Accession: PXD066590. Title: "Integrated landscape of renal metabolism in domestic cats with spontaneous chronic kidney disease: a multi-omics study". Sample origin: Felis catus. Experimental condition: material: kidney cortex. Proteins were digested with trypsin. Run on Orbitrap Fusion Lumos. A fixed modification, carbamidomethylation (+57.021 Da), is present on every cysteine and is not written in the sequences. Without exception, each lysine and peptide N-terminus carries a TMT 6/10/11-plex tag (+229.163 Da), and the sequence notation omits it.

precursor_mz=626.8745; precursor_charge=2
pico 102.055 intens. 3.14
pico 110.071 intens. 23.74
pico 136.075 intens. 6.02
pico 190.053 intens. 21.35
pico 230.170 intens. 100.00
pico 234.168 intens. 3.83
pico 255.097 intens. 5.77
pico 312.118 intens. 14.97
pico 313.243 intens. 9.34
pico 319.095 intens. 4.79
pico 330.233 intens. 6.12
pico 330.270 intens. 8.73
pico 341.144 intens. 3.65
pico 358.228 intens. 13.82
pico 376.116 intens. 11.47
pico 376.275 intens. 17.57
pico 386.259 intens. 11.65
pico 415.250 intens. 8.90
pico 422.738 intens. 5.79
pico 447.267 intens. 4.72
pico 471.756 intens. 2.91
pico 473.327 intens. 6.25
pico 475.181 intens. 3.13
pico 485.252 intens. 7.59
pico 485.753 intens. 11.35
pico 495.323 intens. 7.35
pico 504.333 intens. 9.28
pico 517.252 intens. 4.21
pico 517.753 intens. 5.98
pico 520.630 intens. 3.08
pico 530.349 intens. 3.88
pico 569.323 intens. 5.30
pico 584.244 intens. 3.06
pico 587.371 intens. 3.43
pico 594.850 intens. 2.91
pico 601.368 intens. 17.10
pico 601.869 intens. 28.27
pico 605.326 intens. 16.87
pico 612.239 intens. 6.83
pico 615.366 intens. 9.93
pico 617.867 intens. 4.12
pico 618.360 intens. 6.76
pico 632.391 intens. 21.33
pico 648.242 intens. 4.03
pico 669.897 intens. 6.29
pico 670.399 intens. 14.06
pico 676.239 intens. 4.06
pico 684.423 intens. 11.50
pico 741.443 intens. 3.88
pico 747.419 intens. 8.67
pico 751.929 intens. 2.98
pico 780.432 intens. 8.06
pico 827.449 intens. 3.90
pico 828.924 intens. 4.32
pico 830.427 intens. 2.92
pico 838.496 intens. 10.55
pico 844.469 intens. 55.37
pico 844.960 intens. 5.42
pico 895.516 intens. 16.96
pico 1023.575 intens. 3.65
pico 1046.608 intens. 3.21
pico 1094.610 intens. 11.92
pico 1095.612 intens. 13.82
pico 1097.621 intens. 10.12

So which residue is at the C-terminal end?
That is lysine (K).

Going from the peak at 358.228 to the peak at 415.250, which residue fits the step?
The spacing comes out at 57.022. That corresponds to glycine (G), residue mass 57.021.

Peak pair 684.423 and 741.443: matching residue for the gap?
The spacing of 57.020 matches glycine (G), whose residue mass is 57.021.

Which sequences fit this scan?
QGPGPGGPK 0.99

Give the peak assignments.
mz,ion
376.275,y1
473.327,y2
530.349,y3
587.371,y4
684.423,y5
741.443,y6
838.496,y7
895.516,y8
358.228,b1
415.250,b2
569.323,b4
330.233,a1
617.867,precursor-H2O 2+
618.360,precursor-NH3 2+
230.170,cleaved tag

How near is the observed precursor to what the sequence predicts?
We calculate m/z 626.8743, so the error is +0.3 ppm.

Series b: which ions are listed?
b1, b2 and b4.